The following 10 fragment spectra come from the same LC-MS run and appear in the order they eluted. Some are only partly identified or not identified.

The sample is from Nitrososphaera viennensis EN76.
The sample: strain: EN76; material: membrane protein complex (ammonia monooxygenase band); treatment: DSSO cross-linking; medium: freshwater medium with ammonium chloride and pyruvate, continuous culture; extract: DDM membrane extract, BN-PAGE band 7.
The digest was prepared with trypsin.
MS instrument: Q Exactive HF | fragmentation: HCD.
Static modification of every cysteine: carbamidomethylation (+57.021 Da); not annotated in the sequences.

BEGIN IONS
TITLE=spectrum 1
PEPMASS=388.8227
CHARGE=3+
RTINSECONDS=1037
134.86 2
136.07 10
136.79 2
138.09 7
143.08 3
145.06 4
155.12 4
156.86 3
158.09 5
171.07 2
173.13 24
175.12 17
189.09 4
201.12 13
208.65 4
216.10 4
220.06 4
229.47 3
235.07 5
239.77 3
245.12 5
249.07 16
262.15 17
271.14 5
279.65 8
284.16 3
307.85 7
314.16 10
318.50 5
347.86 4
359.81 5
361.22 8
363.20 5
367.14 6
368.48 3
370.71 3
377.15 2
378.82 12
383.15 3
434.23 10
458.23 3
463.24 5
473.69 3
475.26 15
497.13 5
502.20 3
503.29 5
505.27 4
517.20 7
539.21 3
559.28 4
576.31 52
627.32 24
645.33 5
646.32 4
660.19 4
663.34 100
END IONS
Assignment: SGGQEYAATSR, carrying a calcium ion in place of two protons (+37.947 Da) at an undetermined site, 90%
Precursor neutral mass: 1163.446 Da
Annotation:
ion	m/z
y1	175.12
y2	262.15
y3	363.20
y4	434.23
y5	505.27
y10^2+	539.21
y10^3+	359.81
b2	145.06
b5	497.13
b6	660.19
y1-17	158.09
y2-17	245.12
precursor-17^3+	383.15
Imm-Y	136.07

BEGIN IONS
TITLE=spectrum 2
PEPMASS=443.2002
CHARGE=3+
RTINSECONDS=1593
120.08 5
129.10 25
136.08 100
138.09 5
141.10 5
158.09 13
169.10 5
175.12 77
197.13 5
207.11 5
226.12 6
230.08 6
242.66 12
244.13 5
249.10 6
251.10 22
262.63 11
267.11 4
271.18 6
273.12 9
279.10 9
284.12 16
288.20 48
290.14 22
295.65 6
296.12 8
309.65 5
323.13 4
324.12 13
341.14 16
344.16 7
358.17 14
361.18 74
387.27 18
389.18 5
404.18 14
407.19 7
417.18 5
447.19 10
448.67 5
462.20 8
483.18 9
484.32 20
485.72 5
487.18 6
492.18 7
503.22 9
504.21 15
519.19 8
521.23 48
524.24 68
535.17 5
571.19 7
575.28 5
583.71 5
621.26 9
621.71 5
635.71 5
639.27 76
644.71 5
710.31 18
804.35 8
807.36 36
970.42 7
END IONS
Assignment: NDKYPADYADR, 99%
Formula: C57H82N16O21; Mass error: -4.0 ppm; Precursor neutral mass: 1326.579 Da
Annotation:
ion	m/z
y1	175.12
y2	290.14
y3	361.18
y4	524.24
y4^2+	262.63
y5	639.27
y6	710.31
y7	807.36
y7^2+	404.18
y8	970.42
y8^2+	485.72
b2	230.08
b3	358.17
b4	521.23
b5^2+	309.65
b7	804.35
y1-17	158.09
y2-17	273.12
y3-17	344.16
y5-18	621.26
b3-17	341.14
b4-18	503.22
b4-17	504.21
int PA-28	141.10
int PA	169.10
int DK	244.13
int DY-28	251.10
int DY	279.10
int PAD	284.12
int DKY	407.19
int YPAD	447.19
Imm-Y	136.08

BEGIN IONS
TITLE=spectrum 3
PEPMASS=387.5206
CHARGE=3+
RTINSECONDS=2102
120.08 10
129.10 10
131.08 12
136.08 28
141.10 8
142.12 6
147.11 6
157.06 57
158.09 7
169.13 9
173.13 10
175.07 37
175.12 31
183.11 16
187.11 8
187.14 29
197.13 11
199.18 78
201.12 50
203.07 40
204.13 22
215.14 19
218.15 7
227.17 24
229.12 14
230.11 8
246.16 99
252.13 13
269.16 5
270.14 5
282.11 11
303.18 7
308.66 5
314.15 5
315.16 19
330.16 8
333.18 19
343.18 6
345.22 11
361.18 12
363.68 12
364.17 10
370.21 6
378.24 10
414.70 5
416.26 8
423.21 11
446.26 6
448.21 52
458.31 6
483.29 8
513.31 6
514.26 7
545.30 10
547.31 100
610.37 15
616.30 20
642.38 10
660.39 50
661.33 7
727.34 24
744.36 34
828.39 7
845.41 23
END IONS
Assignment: SDLTQS[Dehydrated]VSDAR, 85%
Formula: C46H77N15O20; Mass error: -6.0 ppm; Precursor neutral mass: 1159.540 Da
Annotation:
ion	m/z
y1	175.12
y2	246.16
y3	361.18
y4	448.21
y6	616.30
y6^2+	308.66
y7	744.36
y8	845.41
y8^2+	423.21
b2	203.07
y1-17	158.09
y7-17	727.34
y7-18^2+	363.68
y7-17^2+	364.17
y8-17	828.39
y8-17^2+	414.70
a2	175.07
int DLT	330.16

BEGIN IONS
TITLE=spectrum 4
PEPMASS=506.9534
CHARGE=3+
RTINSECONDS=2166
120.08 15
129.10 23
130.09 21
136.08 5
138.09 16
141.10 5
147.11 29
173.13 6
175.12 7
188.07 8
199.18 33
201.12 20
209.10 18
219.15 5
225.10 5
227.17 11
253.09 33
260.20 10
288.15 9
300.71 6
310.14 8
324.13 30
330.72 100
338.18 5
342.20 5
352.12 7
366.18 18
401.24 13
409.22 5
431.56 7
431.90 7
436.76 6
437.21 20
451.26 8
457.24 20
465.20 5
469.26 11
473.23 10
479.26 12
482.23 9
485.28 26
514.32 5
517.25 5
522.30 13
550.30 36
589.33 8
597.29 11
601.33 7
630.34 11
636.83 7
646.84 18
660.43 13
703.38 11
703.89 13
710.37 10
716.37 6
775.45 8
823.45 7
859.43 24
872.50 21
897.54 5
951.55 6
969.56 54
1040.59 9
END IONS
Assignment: ILDHAPPDSK[Lactyl]IIK, 60%
Precursor neutral mass: 1517.838 Da
Annotation:
ion	m/z
y1	147.11
y2	260.20
y5	660.43
y5^2+	330.72
y6	775.45
y7	872.50
y7^2+	436.76
y8	969.56
y8^2+	485.28
y9	1040.59
y10^2+	589.33
y11^2+	646.84
y11^3+	431.56
y12^2+	703.38
y12^3+	469.26
b2	227.17
b3	342.20
b4	479.26
b5	550.30
b8	859.43
b11^2+	630.34
y1-18	129.10
y1-17	130.09
y8-18	951.55
a2	199.18
a4	451.26
a5	522.30
int HA	209.10
int DH-28	225.10
int DH	253.09
int SK[Lactyl]	288.15
int PPD	310.14
int DHA	324.13
int LDH	366.18
int SK[Lactyl]I	401.24
int LDHA	437.21
int SK[Lactyl]II	514.32
int PPDSK[Lactyl]	597.29
int PPDSK[Lactyl]I	710.37
y11^3+ isotope	431.90

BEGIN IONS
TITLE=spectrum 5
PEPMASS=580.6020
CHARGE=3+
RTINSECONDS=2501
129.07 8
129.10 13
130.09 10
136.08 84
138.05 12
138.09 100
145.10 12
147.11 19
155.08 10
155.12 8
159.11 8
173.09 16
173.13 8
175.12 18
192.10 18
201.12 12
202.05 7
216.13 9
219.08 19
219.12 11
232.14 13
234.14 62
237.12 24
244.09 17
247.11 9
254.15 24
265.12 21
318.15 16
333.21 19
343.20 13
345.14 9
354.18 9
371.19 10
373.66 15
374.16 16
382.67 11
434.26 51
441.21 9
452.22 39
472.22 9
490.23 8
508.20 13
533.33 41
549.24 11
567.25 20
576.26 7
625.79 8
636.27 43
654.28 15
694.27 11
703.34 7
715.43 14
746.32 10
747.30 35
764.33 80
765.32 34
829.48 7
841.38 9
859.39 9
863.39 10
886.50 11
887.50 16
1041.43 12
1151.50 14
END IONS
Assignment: ATVAM[Oxidation]VGGSSVQSN[Ammonia-loss]GYGR, 75%
Precursor neutral mass: 1738.784 Da
Annotation:
ion	m/z
y1	175.12
y2	232.14
y4	452.22
y5	549.24
y6	636.27
y7	764.33
y7^2+	382.67
y8	863.39
y12	1151.50
y12^2+	576.26
y13^2+	625.79
b2	173.09
b4	343.20
b5	490.23
b8	703.34
y7-18	746.32
y7-17	747.30
y7-18^2+	373.66
y7-17^2+	374.16
y12-18^2+	567.25
b2-18	155.08
b3-18	254.15
b5-18	472.22
b10-18	859.39
a2	145.10
int TV-28	173.13
int TV	201.12
int AM[Oxidation]	219.08
int M[Oxidation]V-28	219.12
int M[Oxidation]V	247.11
int VAM[Oxidation]	318.15
Imm-Y	136.08

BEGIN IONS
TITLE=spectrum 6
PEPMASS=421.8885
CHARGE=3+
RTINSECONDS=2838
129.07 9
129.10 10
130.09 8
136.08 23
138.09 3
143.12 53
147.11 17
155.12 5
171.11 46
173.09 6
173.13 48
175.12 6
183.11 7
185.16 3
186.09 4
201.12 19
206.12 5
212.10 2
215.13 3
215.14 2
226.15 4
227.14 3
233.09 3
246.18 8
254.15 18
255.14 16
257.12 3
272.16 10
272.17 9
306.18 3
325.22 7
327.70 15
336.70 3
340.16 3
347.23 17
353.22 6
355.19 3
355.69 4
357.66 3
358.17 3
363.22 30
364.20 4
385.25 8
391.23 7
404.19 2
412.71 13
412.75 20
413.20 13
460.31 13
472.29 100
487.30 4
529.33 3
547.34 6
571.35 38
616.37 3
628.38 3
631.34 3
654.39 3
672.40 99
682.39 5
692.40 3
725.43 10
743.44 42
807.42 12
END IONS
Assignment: AGQTVD[Dehydrated]YSITVK, 35%
Precursor neutral mass: 1262.644 Da
Annotation:
ion	m/z
y1	147.11
y2	246.18
y3	347.23
y4	460.31
y5	547.34
y7	807.42
b2	129.07
b3	257.12
b4	358.17
y1-18	129.10
y1-17	130.09
y5-18	529.33
y6-18	692.40
b4-18	340.16
Imm-Y	136.08

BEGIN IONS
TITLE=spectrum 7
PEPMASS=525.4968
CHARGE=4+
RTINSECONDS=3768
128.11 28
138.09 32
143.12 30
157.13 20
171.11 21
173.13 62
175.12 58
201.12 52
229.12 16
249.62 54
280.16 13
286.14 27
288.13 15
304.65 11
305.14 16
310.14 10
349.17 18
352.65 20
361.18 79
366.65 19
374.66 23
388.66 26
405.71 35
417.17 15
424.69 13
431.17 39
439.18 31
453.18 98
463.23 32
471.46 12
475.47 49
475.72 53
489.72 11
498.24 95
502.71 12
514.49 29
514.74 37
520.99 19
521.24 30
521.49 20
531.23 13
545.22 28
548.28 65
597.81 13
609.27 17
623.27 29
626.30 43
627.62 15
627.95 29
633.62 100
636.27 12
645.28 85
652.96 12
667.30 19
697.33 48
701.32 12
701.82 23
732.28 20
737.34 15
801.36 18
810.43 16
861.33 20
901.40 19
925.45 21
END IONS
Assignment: no peptide assigned
Precursor neutral mass: 2097.958 Da

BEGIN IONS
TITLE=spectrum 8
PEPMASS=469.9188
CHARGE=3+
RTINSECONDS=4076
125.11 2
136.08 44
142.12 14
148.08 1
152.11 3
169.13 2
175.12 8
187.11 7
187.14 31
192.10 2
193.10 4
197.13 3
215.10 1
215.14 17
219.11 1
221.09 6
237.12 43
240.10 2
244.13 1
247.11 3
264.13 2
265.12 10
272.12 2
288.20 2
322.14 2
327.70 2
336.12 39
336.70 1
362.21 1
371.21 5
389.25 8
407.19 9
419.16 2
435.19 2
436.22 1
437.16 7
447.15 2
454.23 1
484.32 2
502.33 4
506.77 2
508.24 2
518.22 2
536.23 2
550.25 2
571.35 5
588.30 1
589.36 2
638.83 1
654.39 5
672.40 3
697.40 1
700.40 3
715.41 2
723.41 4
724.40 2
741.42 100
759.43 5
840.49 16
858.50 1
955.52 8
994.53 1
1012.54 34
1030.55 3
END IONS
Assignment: ITYGDVST[Dehydrated]SITLR, 60%; alternatively ITYGDVSTS[Dehydrated]ITLR, 25%
Precursor neutral mass: 1406.735 Da
Annotation (first sequence):
ion	m/z
y1	175.12
y2	288.20
y3	389.25
y4	502.33
y5	589.36
y6	672.40
y6^2+	336.70
y7	759.43
y8	858.50
y10	1030.55
b2	215.14
b5	550.25
y4-18	484.32
y5-18	571.35
y6-18	654.39
y6-18^2+	327.70
y7-18	741.42
y7-18^2+	371.21
y8-18	840.49
y9-18	955.52
y10-18	1012.54
y10-18^2+	506.77
y11-18^2+	588.30
y12-18^2+	638.83
b2-18	197.13
a2	187.14
int VS	187.11
int YG-28	193.10
int DV	215.10
int YG	221.09
int TY-28	237.12
int TY-18	247.11
int TY	265.12
int GDV	272.12
int TYG	322.14
int YGD	336.12
int YGDV	435.19
int TYGD	437.16
Imm-Y	136.08

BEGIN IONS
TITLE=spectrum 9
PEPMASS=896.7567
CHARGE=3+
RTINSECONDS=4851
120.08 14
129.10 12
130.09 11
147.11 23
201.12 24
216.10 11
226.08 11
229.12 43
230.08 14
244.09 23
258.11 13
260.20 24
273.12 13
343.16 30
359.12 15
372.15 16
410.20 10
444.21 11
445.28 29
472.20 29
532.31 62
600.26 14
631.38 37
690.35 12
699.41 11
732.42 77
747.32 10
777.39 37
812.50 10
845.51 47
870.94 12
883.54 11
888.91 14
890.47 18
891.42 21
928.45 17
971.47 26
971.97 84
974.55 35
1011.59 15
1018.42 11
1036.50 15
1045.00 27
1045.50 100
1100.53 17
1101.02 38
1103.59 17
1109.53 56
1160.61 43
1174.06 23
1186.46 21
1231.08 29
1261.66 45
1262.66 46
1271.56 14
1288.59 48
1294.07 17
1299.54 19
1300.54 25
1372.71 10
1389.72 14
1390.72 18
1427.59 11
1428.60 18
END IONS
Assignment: IDNEQFSDNTLQTGEELTVSGQLK plus a sodium ion in place of a proton (+21.982 Da), site not determined, 90%
Precursor neutral mass: 2687.248 Da
Annotation:
ion	m/z
y1	147.11
y2	260.20
y4	445.28
y5	532.31
y6	631.38
y7	732.42
y8	845.51
y9	974.55
y10	1103.59
y11	1160.61
y12	1261.66
y13	1389.72
y18^2+	971.47
y19^2+	1045.00
b2	229.12
b3	343.16
b4	472.20
b5	600.26
b6	747.32
b10	1186.46
b11	1299.54
b12	1427.59
y1-18	129.10
y1-17	130.09
y19-17^2+	1036.50
y20-17^2+	1100.53
a2	201.12
a4	444.21
a11	1271.56
int NT	216.10
int NE-18	226.08
int DN	230.08
int NE	244.09
int EQ	258.11
int SGQ	273.12
int DNE	359.12
int NEQ	372.15
Imm-F	120.08
y20-17^2+ isotope	1101.02
y12 isotope	1262.66
b11 isotope	1300.54
y13 isotope	1390.72
b12 isotope	1428.60

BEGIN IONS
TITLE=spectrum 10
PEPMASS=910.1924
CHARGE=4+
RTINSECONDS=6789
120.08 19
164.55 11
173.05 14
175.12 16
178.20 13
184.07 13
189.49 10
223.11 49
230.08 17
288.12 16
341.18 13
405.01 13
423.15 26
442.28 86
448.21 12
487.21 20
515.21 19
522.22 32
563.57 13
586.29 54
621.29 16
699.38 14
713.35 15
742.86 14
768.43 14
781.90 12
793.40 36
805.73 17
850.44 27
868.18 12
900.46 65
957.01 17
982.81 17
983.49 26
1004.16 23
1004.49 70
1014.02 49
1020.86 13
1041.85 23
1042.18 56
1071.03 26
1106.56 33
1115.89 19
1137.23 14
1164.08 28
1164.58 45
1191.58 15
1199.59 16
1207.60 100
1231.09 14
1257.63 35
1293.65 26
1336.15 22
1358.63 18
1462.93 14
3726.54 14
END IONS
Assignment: SYDGVVTSSASAVSN[Deamidated]GQNITITVSDQDLNRDPAVR, 90%
Formula: C150H245N45O60; Mass error: -2.7 ppm; Precursor neutral mass: 3636.740 Da
Annotation:
ion	m/z
y1	175.12
y4	442.28
y13^2+	742.86
y14^2+	793.40
y16^2+	900.46
y17^2+	957.01
y18^2+	1014.02
y20^2+	1106.56
y21^2+	1164.08
y22^2+	1207.60
y25^2+	1336.15
b4	423.15
b5	522.22
b6	621.29
a2	223.11
int DG	173.05
y21^2+ isotope	1164.58